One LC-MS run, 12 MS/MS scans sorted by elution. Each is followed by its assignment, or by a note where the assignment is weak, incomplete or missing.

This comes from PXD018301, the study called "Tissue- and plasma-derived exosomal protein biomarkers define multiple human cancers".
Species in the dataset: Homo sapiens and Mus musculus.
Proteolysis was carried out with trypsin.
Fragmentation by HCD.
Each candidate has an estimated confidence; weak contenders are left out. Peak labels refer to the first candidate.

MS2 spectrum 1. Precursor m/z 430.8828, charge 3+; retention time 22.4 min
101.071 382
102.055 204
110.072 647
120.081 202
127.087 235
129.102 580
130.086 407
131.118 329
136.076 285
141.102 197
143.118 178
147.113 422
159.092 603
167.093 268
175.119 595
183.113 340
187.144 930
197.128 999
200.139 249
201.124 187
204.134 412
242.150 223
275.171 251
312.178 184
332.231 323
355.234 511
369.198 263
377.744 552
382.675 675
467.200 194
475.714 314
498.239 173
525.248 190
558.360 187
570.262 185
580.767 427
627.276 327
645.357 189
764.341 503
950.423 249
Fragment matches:
101.07: imm. Q
102.06: imm. E
110.07: imm. H
159.09: imm. W
175.12: y1
242.15: b2
369.20: y2
382.68: y5++
467.20: y6-NH3++
475.71: y6++
498.24: y3
525.25: y7++
580.77: y8-NH3++
627.28: y4
764.34: y5
950.42: y6
Possible sequences: {"IQVWHEEH(+57.02)R": "weak", "IQVWHEE(+57.02)HR": "very weak", "IQVWH(+57.02)EEHR": "very weak"}
These differ only in where the modification sits.

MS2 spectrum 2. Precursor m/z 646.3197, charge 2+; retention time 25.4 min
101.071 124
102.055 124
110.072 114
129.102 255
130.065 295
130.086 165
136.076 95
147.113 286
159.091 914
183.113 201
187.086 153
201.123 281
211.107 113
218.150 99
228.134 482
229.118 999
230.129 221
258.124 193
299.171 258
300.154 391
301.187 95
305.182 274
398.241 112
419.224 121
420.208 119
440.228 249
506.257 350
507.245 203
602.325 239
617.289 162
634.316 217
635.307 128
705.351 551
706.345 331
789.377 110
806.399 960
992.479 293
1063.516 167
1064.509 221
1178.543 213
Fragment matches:
101.07: imm. Q
129.10: y1-H2O
130.09: y1-NH3
147.11: y1
159.09: imm. W
201.12: a2
211.11: b2-H2O
218.15: y2
229.12: b2
230.13: internal AW-CO
258.12: internal AW
300.15: b3
305.18: y3
419.22: y4
506.26: y5
617.29: y6-NH3
634.32: y6
705.35: y7
789.38: y8-NH3
806.40: y8
992.48: y9
1063.52: y10
1178.54: y11
Possible sequences: {"IN(+0.98)AWTAQSNSAK": "strong"}
Molecular formula: C55H86N16O20
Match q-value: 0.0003

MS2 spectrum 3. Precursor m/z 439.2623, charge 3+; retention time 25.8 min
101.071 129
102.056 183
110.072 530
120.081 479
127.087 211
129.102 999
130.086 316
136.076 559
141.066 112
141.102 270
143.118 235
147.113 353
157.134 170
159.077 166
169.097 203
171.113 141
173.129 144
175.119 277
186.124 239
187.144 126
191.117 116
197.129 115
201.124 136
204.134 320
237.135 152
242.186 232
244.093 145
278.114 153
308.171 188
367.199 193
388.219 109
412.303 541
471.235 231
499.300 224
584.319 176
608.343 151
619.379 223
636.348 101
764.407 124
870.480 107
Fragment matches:
110.07: imm. H
129.10: y1-H2O
130.09: y1-NH3
136.08: imm. Y
147.11: y1
237.14: b2
308.17: b3
471.24: b4
584.32: b5
619.38: y5
Possible sequences: {"VHAYIISSLK(+57.02)K": "moderate"}

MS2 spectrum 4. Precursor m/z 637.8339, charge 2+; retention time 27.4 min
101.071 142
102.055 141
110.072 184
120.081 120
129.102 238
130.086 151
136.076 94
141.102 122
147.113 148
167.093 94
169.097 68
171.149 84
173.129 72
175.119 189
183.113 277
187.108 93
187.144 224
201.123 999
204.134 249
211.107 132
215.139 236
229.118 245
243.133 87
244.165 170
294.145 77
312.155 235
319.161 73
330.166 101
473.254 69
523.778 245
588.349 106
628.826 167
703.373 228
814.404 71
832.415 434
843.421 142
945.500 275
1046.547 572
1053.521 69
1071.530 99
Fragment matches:
102.06: a1
187.11: y1-NH3
187.14: internal TL-CO
201.12: a2
204.13: y1
211.11: b2-H2O
215.14: internal TL
229.12: b2
243.13: internal LE
312.16: b3-H2O
319.16: y2
330.17: b3
473.25: y7++
523.78: y8++
588.35: y4
628.83: precursor-H2O++
703.37: y5
814.40: y6-H2O
832.42: y6
843.42: b7
945.50: y7
1046.55: y8
1053.52: b9-H2O
1071.53: b9
Possible sequences: {"EVTLEDRLDK(+57.02)": "weak", "EVTLEDRLD(+57.02)K": "very weak"}
These differ only in where the modification sits.

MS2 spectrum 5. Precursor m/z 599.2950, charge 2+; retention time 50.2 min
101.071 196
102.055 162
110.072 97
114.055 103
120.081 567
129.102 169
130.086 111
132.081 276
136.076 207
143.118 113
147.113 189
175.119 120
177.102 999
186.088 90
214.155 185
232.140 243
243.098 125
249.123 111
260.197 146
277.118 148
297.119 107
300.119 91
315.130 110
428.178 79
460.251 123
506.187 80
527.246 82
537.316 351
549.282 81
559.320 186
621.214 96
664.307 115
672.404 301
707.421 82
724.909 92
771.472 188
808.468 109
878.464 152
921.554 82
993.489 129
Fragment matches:
102.06: imm. E
120.08: imm. F
129.10: y1-H2O
130.09: y1-NH3
147.11: y1
177.10: a1
260.20: y2
506.19: internal DENF
878.46: y7
993.49: y8
Possible sequences: {"(+57.02)-FDDENFILK": "moderate"}

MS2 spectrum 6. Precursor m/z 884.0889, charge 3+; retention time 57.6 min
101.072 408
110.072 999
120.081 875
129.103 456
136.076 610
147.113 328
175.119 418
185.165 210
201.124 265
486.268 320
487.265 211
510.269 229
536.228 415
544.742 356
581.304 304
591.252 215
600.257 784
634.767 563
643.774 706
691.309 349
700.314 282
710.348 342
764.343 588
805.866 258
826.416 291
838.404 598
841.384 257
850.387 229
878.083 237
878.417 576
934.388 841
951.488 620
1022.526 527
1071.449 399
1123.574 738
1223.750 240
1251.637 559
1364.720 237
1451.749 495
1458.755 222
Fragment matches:
101.07: imm. Q
110.07: imm. H
120.08: imm. F
136.08: imm. Y
175.12: y1
201.12: internal SL
510.27: y4
536.23: b8++
581.30: y5
591.25: b9-H2O++
600.26: b9++
634.77: b10-H2O++
643.77: b10++
691.31: b11-H2O++
700.31: b11++
710.35: y6
764.34: b12++
805.87: b13-H2O++
838.40: y7
841.38: b14-H2O++
850.39: b14++
878.08: precursor-H2O+++
878.42: precursor-NH3+++
934.39: b7
951.49: y8
1022.53: y9
1071.45: b8
1123.57: y10
1251.64: y11
1364.72: y12
1451.75: y13
Possible sequences: {"E(+57.02)RESPYDHQSLQTALQEAFTSR": "very weak", "ERE(+57.02)SPYDHQSLQTALQEAFTSR": "very weak", "ERESPYD(+57.02)HQSLQTALQEAFTSR": "very weak", "(+57.02)-ERESPYDHQSLQTALQEAFTSR": "very weak"}
These differ only in where the modification sits.

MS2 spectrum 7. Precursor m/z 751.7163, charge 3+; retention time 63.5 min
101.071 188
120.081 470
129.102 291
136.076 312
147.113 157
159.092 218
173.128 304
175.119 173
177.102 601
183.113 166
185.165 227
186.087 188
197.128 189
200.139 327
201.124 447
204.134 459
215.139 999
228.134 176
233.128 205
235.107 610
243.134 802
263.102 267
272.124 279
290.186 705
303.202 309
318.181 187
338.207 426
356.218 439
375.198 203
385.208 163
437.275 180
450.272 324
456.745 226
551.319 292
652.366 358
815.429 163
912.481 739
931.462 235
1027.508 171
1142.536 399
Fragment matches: no ion series assigned
Possible sequences: none found

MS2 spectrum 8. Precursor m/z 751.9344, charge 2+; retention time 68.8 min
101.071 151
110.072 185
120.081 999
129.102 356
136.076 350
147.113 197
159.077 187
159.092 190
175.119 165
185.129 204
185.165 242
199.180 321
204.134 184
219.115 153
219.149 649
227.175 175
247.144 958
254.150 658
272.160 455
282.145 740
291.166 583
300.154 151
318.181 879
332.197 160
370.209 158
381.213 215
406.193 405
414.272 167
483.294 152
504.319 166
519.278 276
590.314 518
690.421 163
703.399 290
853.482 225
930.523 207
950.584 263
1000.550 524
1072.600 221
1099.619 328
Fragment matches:
120.08: imm. F
185.13: internal AL
199.18: internal LI-CO
204.13: y1
219.15: a2
227.18: internal LI
247.14: b2
291.17: y2
300.15: internal AID
318.18: b3
332.20: internal FAL
370.21: internal LAAN
406.19: y3
519.28: y4
590.31: y5
703.40: y6
930.52: y8
1072.60: y10
Possible sequences: {"VFALAANLIAIDSK(+57.02)": "very weak", "VFALAANLIAID(+57.02)SK": "very weak"}
These differ only in where the modification sits.

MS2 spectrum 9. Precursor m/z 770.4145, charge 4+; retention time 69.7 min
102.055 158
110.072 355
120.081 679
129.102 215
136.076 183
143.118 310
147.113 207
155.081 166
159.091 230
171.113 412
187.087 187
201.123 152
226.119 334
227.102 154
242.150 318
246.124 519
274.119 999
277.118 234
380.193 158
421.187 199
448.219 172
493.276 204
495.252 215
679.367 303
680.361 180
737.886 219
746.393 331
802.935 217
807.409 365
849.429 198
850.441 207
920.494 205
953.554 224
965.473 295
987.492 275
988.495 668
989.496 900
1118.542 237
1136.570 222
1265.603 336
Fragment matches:
102.06: imm. E
110.07: imm. H
129.10: y1-H2O
143.12: a2
147.11: y1
171.11: b2
226.12: internal PGA
242.15: b3
680.36: b13-NH3++
737.89: y14++
746.39: b14++
802.94: b15++
807.41: y7
920.49: y8
1136.57: y10
Possible sequences: {"VAAALTKAVEH(+57.02)LDDLPGALSELSDLHAHK": "very weak", "VAAALTK(+57.02)AVEHLDDLPGALSELSDLHAHK": "very weak", "VAAALTKAVE(+57.02)HLDDLPGALSELSDLHAHK": "very weak", "VAAALTKAVEHLD(+57.02)DLPGALSELSDLHAHK": "very weak"}
These differ only in where the modification sits.

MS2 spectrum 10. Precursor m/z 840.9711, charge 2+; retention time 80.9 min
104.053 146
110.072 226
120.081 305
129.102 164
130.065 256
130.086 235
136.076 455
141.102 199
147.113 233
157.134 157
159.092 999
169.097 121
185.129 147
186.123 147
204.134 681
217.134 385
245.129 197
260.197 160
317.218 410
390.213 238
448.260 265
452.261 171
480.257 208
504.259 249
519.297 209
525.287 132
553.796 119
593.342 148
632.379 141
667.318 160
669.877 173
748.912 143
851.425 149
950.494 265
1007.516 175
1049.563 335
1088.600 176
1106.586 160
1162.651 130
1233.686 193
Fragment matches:
104.05: imm. M
110.07: imm. H
129.10: y1-H2O
130.09: y1-NH3
147.11: y1
157.13: a2
185.13: b2
260.20: y2
448.26: y3
452.26: a5
480.26: b5
519.30: y4
525.29: b10++
593.34: b6
632.38: y5
669.88: y11++
748.91: y13++
851.43: b8
950.49: b9
1049.56: b10
1088.60: y9
1162.65: b11
1233.69: b12
Possible sequences: {"ALTGHLEEVVLAM(+57.02)LK": "weak", "ALTGHLEEVVLAMLK(+57.02)": "very weak"}
These differ only in where the modification sits.

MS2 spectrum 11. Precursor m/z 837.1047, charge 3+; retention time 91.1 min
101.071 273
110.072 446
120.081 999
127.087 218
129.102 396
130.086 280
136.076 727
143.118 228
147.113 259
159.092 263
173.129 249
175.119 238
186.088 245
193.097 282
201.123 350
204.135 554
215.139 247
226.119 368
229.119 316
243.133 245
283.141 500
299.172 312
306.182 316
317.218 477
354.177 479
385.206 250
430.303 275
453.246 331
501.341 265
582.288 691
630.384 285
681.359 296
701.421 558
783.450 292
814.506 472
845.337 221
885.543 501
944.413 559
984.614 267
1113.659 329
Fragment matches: no ion series assigned
Possible sequences: no confident match

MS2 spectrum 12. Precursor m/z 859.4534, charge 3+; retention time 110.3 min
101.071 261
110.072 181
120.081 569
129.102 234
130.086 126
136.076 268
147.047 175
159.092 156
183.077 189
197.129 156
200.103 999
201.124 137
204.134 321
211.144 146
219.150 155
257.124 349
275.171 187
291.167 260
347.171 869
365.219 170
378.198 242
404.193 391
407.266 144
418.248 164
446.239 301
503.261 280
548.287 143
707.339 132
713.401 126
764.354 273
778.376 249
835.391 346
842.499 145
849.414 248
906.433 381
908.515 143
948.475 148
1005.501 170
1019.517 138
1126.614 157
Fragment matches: no ion series assigned
Possible sequences: no peptide assigned